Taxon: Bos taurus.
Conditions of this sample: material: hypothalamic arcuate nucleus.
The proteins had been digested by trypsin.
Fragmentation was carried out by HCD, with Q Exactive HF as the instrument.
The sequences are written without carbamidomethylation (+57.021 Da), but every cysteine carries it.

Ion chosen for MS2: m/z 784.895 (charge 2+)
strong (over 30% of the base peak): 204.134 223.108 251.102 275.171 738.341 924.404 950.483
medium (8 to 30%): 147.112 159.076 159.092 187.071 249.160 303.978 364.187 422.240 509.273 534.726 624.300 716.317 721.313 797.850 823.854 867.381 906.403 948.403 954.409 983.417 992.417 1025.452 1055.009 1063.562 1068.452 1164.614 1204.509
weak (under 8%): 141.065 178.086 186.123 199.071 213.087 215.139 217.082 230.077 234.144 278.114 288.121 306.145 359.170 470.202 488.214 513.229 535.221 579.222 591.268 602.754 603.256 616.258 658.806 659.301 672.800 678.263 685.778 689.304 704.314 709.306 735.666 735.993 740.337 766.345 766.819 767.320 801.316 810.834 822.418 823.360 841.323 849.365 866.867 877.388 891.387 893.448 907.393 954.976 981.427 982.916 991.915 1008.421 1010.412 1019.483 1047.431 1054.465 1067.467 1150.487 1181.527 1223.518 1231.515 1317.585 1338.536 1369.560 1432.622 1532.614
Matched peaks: 147.112 (y1+ +K); 822.418 (y8+); 893.448 (y9+ +A); 950.483 (y10+ +G); 1063.562 (y11+ +L); 1164.614 (y12+ +T); 488.214 (b5-H2O+)
Sequence: EAGFTLGASDTTASLK - fairly high
Mods: none; Explained intensity: 8%; Protein: Synemin (SYNM, E1BIS6); Residues: 682-697; Taxon: Bos taurus; Order taken from the database: E1-F4, S9-L15